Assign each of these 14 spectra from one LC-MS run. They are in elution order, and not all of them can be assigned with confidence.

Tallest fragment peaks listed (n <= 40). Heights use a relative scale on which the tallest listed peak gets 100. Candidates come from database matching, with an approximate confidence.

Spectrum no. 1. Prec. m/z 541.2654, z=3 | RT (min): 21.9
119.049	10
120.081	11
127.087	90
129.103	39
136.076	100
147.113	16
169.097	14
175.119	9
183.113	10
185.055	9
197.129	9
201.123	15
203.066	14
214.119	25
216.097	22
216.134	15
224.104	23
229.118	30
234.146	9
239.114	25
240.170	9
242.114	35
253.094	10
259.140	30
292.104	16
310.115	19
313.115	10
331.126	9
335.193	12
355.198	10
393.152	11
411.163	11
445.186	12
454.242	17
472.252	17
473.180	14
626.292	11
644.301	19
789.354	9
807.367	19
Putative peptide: SK(+43.01)LDSQIYGDHTSK
Reliability: likely, 75%
Other possibilities: (+43.01)-SKLDSQIYGDHTSK, long shot, 10%
The doubt is over which residue is modified.
Observed mass: 1620.774 Da
Peak labels under the best match: y1-H2O = 129.103 | Y immonium = 136.076 | y1 = 147.113 | y2-H2O = 216.134 | y2 = 234.146 | b2-NH3 = 242.114 | b2 = 259.140 | int(GDH) = 310.115 | int(DSQ-H2O) = 313.115 | int(DSQ) = 331.126 | y3 = 335.193 | b3-NH3 = 355.198 | int(GDHT) = 411.163 | y4-H2O = 454.242 | y4 = 472.252 | int(YGDH) = 473.180 | y6-H2O = 626.292 | y6 = 644.301 | y7-H2O = 789.354 | y7 = 807.367

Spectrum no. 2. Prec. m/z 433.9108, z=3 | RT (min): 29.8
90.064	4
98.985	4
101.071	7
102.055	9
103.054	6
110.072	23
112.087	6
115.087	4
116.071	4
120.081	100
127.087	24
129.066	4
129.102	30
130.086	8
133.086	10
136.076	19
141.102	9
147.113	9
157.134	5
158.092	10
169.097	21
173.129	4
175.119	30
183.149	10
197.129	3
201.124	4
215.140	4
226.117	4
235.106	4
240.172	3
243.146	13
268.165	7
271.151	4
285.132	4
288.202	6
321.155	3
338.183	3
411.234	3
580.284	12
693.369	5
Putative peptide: AK(+43.01)PAVPLGANYR
Reliability: toss-up, 60%
Other possibilities: (+43.01)-AKPAVPLGANYR, long shot, 30%
The doubt is over which residue is modified.
Observed mass: 1298.711 Da
Peak labels under the best match: R-NH3 immonium = 112.087 | Y immonium = 136.076 | y1-NH3 = 158.092 | y1 = 175.119 | b2-NH3 = 226.117 | b2 = 243.146 | int(PAV) = 268.165 | y2-NH3 = 321.155 | y2 = 338.183 | b4 = 411.234 | y5 = 580.284 | y6 = 693.369

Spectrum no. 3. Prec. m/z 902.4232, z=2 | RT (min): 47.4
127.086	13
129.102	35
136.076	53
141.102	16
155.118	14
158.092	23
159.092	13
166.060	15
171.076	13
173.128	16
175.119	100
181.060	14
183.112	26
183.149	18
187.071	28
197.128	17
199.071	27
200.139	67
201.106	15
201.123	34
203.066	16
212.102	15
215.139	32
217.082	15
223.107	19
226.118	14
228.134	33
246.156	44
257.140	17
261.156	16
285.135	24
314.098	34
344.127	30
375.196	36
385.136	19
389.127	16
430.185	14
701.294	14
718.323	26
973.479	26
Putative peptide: ESDADITVAALPMDEAR
Reliability: likely, 75%
Other possibilities: something unlisted, long shot, 25%
Observed mass: 1802.832 Da
Peak labels: y1-NH3 = 158.092 | y1 = 175.119 | b2-H2O = 199.071 | b2 = 217.082 | y2 = 246.156 | b3-H2O = 314.098 | int(PMD) = 344.127 | y3 = 375.196 | b4-H2O = 385.136 | int(SDAD) = 389.127 | y6-NH3 = 701.294 | y6 = 718.323 | y9 = 973.479

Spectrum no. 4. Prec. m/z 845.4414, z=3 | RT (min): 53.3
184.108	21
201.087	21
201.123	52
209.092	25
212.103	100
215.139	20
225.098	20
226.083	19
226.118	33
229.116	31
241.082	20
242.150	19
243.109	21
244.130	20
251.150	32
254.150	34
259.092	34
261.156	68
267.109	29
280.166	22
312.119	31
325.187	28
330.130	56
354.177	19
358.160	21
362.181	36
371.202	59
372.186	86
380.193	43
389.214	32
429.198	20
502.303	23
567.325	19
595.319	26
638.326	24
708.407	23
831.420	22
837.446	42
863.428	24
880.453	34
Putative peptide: unidentified
Observed mass: 2533.302 Da

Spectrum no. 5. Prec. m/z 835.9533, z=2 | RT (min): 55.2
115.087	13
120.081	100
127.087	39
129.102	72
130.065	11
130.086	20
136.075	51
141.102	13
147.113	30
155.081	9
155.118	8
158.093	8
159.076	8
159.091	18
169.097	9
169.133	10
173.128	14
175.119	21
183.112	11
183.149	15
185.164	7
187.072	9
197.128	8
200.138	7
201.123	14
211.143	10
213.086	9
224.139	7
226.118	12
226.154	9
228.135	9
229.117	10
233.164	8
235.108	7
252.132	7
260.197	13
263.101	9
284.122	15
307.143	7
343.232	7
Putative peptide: no confident match
Observed mass: 1669.892 Da

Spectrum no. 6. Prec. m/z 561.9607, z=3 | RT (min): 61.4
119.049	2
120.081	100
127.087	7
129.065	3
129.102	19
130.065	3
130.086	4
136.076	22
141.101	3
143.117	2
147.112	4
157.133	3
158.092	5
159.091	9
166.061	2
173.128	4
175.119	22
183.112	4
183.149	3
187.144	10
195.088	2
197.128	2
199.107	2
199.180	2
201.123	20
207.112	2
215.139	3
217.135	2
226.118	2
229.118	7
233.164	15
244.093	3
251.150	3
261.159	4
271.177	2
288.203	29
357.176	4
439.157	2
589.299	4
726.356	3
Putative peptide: FLDILQDLHGEDLR
Reliability: toss-up, 60%
Other possibilities: something unlisted, toss-up, 40%
Observed mass: 1682.860 Da
Peak labels: F immonium = 120.081 | y1-NH3 = 158.092 | y1 = 175.119 | int(HG) = 195.088 | int(LD-CO) = 201.123 | int(LD) = 229.118 | a2 = 233.164 | int(QD) = 244.093 | int(LH) = 251.150 | b2 = 261.159 | y2-NH3 = 271.177 | y2 = 288.203 | int(LQD) = 357.176 | int(HGED) = 439.157 | y5 = 589.299 | y6 = 726.356

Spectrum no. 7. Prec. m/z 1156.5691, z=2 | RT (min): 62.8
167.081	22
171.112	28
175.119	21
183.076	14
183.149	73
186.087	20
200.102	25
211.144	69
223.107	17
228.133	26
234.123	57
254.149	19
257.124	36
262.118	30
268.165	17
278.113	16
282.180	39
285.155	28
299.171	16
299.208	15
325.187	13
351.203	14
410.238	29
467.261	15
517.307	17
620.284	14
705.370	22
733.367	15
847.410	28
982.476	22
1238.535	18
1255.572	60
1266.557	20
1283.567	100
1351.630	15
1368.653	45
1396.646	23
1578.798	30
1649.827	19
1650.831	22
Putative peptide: RSTC(+71.04)TINYGSELPLAQGINFG
Reliability: long shot, 35%
Other possibilities: something unlisted, likely, 65%
Observed mass: 2311.124 Da
Peak labels: y2 = 223.107 | b5 = 620.284 | a6 = 705.370 | b6 = 733.367 | b7 = 847.410 | a11 = 1255.572 | b11-NH3 = 1266.557 | b11 = 1283.567 | a12 = 1368.653 | b12 = 1396.646

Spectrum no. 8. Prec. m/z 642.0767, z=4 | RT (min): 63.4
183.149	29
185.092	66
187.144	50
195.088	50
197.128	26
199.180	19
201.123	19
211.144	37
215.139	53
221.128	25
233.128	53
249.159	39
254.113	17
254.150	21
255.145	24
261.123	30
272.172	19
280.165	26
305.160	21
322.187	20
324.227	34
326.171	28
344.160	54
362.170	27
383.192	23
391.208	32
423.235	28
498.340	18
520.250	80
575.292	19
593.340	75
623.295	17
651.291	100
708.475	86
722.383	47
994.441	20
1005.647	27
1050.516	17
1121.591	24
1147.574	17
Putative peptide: HGPVEMPYTLLYPSSK(+43.01)EGLTFR
Reliability: long shot, 35%
Other possibilities: something unlisted, likely, 65%
Observed mass: 2564.278 Da
Peak labels: b2 = 195.088 | int(GPV) = 254.150 | y2-NH3 = 305.160 | y2 = 322.187 | int(PVE) = 326.171 | int(PYT-H2O) = 344.160 | int(PYT) = 362.170 | int(GPVE) = 383.192 | b4 = 391.208 | y3 = 423.235 | b5 = 520.250 | y5 = 593.340 | a6 = 623.295 | b6 = 651.291 | y6 = 722.383 | b9-H2O = 994.441 | y9-NH3 = 1050.516 | y10-NH3 = 1147.574

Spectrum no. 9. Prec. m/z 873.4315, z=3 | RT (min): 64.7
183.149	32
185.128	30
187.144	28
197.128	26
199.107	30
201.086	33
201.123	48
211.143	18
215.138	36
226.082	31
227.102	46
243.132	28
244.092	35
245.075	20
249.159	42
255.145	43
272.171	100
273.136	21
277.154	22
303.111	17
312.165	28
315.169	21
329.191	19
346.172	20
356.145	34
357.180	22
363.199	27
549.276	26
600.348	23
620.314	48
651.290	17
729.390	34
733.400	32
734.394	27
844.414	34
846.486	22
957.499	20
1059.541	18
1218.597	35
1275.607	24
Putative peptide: LYMEARPLEDGLAEAIDEGTIGPR with an M+2 precursor
Reliability: very likely, 90%
Intensity explained: 32%; Observed mass: 2617.273 Da (M+2 peak)
Peak labels: a2 = 249.159 | y2-NH3 = 255.145 | y2 = 272.171 | b2 = 277.154 | y3-NH3 = 312.165 | y3 = 329.191 | y6 = 600.348 | y7 = 729.390 | y8 = 844.414 | y9 = 957.499 | b11 = 1275.607

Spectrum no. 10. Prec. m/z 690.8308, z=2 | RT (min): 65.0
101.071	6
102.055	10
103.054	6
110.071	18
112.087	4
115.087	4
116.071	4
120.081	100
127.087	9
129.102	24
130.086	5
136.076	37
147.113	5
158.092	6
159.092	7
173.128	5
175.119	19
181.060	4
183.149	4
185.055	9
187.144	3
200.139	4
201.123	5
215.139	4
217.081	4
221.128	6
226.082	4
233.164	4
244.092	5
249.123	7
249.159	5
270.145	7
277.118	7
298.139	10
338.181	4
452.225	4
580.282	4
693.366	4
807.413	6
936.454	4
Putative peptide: SD(-18.01)LFENLQNYR
Reliability: likely, 65%
Other possibilities: S(-18.01)DLFENLQNYR, long shot, 25%
The doubt is over which residue is modified.
Observed mass: 1379.647 Da
Peak labels under the best match: Q immonium = 101.071 | E immonium = 102.055 | R-NH3 immonium = 112.087 | F immonium = 120.081 | Y immonium = 136.076 | y1-NH3 = 158.092 | y1 = 175.119 | b2 = 185.055 | int(EN-H2O) = 226.082 | int(EN) = 244.092 | int(FE-CO) = 249.123 | a3 = 270.145 | int(FE) = 277.118 | b3 = 298.139 | y2 = 338.181 | y3 = 452.225 | y4 = 580.282 | y5 = 693.366 | y6 = 807.413 | y7 = 936.454

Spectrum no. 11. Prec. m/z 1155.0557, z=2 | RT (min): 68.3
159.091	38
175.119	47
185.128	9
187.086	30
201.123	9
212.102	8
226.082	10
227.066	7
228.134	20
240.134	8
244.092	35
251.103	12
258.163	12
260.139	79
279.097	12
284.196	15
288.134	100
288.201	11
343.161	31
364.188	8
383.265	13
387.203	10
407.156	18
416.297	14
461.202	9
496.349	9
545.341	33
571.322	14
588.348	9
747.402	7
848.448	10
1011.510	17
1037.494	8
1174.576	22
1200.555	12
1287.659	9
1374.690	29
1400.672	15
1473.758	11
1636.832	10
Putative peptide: none found
Observed mass: 2308.097 Da

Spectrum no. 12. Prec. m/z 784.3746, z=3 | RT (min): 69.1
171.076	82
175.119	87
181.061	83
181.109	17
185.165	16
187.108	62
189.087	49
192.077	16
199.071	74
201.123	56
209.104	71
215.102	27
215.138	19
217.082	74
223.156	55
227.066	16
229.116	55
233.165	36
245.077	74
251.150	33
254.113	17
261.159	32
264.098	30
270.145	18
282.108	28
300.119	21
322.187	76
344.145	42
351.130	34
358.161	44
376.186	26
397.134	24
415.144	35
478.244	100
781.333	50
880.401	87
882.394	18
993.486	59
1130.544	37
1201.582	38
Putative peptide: ESTDVEDLFIAHIVGMDTMAR with an M+1 precursor
Reliability: very likely, 90%
Intensity explained: 49%; Observed mass: 2350.102 Da (M+1 peak)
Peak labels: y1 = 175.119 | a2 = 189.087 | b2-H2O = 199.071 | b2 = 217.082 | b3-H2O = 300.119 | int(IAH) = 322.187 | int(DVE) = 344.145 | int(EDL) = 358.161 | int(DLF) = 376.186 | b4-H2O = 415.144 | y4 = 478.244 | y7 = 781.333 | y8 = 880.401 | y9 = 993.486 | y10 = 1130.544 | y11 = 1201.582

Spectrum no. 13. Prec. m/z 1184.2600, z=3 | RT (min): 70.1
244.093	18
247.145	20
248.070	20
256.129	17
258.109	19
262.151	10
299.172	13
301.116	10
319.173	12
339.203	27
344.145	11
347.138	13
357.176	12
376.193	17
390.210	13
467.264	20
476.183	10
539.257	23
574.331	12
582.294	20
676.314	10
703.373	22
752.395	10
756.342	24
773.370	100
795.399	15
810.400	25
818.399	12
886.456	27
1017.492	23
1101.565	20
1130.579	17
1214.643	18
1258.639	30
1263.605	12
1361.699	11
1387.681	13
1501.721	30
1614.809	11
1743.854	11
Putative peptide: KYPQLQDLDLFVSC(+57.02)VEINEGALMLPHYNSR with an M+1 precursor
Reliability: near certain, 99%
Intensity explained: 76%; Observed mass: 3549.758 Da (M+1 peak)
Peak labels: int(QD) = 244.093 | int(FV) = 247.145 | int(SC(+57.02)) = 248.070 | int(EGA) = 258.109 | y2 = 262.151 | int(NEG) = 301.116 | int(PQL) = 339.203 | int(DLD) = 344.145 | int(VSC(+57.02)) = 347.138 | int(LQD) = 357.176 | y3 = 376.193 | int(PQLQ) = 467.264 | int(SC(+57.02)VE) = 476.183 | y4 = 539.257 | y5 = 676.314 | y6-NH3 = 756.342 | y6 = 773.370 | y7 = 886.456 | y8 = 1017.492 | b9 = 1101.565 | y9 = 1130.579 | b10 = 1214.643 | y11 = 1258.639 | b11 = 1361.699 | y12 = 1387.681 | y13 = 1501.721 | y14 = 1614.809 | y15 = 1743.854

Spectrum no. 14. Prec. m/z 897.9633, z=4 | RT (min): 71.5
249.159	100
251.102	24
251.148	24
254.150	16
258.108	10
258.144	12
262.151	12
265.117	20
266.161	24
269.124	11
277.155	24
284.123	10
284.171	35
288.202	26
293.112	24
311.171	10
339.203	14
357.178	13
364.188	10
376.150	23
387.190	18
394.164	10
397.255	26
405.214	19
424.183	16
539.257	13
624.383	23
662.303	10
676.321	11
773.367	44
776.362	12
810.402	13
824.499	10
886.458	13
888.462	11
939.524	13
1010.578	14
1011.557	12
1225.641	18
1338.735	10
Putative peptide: YLQINTAHPNPDYSSAISYLISQADSIGGILHK with an M+2 precursor
Reliability: very likely, 90%
Intensity explained: 48%; Observed mass: 3587.824 Da (M+2 peak)
Peak labels: a2 = 249.159 | int(SIG) = 258.144 | y2-H2O = 266.161 | b2 = 277.155 | y2 = 284.171 | int(ISY) = 364.188 | int(PDY) = 376.150 | int(ADSI) = 387.190 | y3 = 397.255 | b3 = 405.214 | int(PNPD) = 424.183 | y6 = 624.383 | y8 = 824.499 | y9 = 939.524 | y13 = 1338.735

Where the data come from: The digest was prepared with trypsin. Fragment ions were generated by HCD.